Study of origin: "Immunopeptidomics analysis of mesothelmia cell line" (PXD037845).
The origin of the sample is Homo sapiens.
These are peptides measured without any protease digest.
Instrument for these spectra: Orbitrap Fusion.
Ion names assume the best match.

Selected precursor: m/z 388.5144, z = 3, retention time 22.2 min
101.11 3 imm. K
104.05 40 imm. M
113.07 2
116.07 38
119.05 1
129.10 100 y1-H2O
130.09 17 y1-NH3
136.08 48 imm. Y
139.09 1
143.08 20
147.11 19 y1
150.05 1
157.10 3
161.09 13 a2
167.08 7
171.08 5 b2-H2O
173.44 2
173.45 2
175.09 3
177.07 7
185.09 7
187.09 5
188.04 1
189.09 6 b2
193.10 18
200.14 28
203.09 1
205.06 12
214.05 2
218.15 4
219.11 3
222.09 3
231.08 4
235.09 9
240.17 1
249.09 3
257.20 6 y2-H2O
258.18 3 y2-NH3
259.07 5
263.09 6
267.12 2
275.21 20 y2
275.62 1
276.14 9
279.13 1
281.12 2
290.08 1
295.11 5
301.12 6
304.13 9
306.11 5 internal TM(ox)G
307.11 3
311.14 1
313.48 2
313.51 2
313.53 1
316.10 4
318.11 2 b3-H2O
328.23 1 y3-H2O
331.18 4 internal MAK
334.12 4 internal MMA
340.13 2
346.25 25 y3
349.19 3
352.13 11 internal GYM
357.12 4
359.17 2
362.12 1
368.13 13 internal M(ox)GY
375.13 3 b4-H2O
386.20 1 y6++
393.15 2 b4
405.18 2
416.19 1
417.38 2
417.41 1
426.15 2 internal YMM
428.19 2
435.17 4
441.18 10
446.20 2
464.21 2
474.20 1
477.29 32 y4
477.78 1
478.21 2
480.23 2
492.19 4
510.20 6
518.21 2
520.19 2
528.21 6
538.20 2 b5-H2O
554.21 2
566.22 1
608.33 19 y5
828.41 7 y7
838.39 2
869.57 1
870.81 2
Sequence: STM(ox)GYMMAKK
Confidence in the match: 99%
Modified residues: oxidation on M3
Elemental formula: C48H82N12O15S3
Theoretical neutral mass: 1162.5185 Da
Precursor error: +2.5 ppm
Bond coverage: 8 of 9
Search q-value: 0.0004
Precursor neutral mass: 1162.521 Da